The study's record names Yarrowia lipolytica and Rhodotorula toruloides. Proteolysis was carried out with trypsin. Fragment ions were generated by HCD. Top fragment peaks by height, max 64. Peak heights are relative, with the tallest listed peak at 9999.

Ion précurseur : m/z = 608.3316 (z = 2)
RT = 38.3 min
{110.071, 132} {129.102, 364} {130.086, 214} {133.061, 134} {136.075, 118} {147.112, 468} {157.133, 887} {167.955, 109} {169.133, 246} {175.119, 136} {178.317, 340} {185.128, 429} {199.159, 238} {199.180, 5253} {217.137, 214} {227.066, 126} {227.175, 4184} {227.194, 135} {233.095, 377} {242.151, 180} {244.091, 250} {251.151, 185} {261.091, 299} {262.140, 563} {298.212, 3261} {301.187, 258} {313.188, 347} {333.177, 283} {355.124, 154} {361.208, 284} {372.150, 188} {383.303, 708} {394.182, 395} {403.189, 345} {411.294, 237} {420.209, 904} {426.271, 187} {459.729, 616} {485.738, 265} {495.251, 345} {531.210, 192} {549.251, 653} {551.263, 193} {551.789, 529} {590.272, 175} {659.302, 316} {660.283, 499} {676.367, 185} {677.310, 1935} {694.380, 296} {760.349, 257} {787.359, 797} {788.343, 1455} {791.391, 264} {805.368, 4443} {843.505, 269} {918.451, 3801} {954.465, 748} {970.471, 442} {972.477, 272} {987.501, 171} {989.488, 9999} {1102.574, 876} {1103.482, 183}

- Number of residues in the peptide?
  11 residues in total.

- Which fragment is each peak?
  y1+ +K at 147.11, y3+ +GE at 333.18, y4+ +S at 420.21, y5+ +E at 549.25, y6+ +Q at 677.31, y7+ +Q at 805.37, y7++ at 403.19, y8+ +I at 918.45, y8++ at 459.73, y9+ +A at 989.49, y9++ at 495.25, y10+ +L at 1102.57, y10++ at 551.79, b2+ +LL at 227.18, b3+ +A at 298.21, b4+ +I at 411.29, y1-H2O+ at 129.10, y1-NH3+ at 130.09, y6-H2O+ at 659.30, y6-NH3+ at 660.28, y7-H2O+ at 787.36, y7-NH3+ at 788.34, y7-H2O++ at 394.18, a2+ at 199.18, a4+ at 383.30, int(LA-CO) at 157.13, int(LA) at 185.13, int(IQ) at 242.15, int(AIQ) at 313.19, int(LAIQ) at 426.27

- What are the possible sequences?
  LLAIQQESGEK (0.99)

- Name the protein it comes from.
  RHTO0S20e01112g1_1 (RHTO0S_20e01112g, A0A061BNW8, Rhodotorula toruloides), residues 232 to 242 (shared; other genes: 2).

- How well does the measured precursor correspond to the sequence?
  Calculated m/z: 608.3326; error: -1.7 ppm.

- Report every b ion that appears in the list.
  b2, b3 and b4.

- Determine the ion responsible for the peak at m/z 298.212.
  m/z 298.212, ion b3+, the first 3 residues (LLA), charge 1+.